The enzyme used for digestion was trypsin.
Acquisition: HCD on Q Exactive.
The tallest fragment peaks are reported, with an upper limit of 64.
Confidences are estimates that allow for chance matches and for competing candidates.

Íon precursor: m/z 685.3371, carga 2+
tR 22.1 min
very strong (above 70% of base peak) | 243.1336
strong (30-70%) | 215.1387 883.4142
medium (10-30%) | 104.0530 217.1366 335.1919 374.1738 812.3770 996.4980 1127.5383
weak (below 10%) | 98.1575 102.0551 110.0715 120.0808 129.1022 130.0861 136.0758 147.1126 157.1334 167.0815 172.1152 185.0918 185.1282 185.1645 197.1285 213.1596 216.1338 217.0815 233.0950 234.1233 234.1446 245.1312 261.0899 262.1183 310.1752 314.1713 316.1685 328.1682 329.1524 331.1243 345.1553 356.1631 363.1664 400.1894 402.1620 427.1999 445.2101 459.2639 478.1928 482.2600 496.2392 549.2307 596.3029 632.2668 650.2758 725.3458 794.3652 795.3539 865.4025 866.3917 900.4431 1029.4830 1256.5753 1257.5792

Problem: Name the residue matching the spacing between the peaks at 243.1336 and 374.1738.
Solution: The peaks are 131.0402 apart, matching methionine (M) with residue mass 131.0405.

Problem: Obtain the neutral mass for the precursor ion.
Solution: By the relation M = (m/z − 1.00728) × 2, M is 1368.660 Da.

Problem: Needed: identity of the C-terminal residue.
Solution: K (lysine).

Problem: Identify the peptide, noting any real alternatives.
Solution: LEMIASENFTSK, probability 99%

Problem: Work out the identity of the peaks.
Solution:
| m/z | ion |
|---|---|
| 147.11 | y1+ |
| 234.14 | y2+ |
| 335.19 | y3+ |
| 482.26 | y4+ |
| 596.30 | y5+ |
| 725.35 | y6+ |
| 812.38 | y7+ |
| 883.41 | y8+ |
| 996.50 | y9+ |
| 1127.54 | y10+ |
| 1256.58 | y11+ |
| 243.13 | b2+ |
| 374.17 | b3+ |
| 129.10 | y1-H2O+ |
| 130.09 | y1-NH3+ |
| 216.13 | y2-H2O+ |
| 794.37 | y7-H2O+ |
| 795.35 | y7-NH3+ |
| 865.40 | y8-H2O+ |
| 866.39 | y8-NH3+ |
| 356.16 | b3-H2O+ |
| 215.14 | a2+ |
| 157.13 | int IA-CO |
| 185.13 | int IA |
| 217.08 | int SE |
| 217.14 | int MI-CO |
| 233.10 | int EM-CO |
| 234.12 | int NF-CO |
| 245.13 | int MI |
| 261.09 | int EM |
| 262.12 | int NF |
| 316.17 | int MIA |
| 331.12 | int SEN |
| 345.16 | int NFT-H2O |
| 363.17 | int NFT |
| 402.16 | int ASEN |
| 445.21 | int EMIA |
| 478.19 | int SENF |
| 102.06 | immonium E |
| 104.05 | immonium M |
| 120.08 | immonium F |
| 1257.58 | y11+ isotope |

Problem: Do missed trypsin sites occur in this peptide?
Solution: Zero missed sites.

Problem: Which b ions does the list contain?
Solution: b2 and b3.

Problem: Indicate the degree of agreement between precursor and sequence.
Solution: m/z (calc) = 685.3370; error = +0.1 ppm.

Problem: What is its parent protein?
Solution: Serine hydroxymethyltransferase (glyA, F4LR98, Tepidanaerobacter acetatoxydans), residues 26 to 37.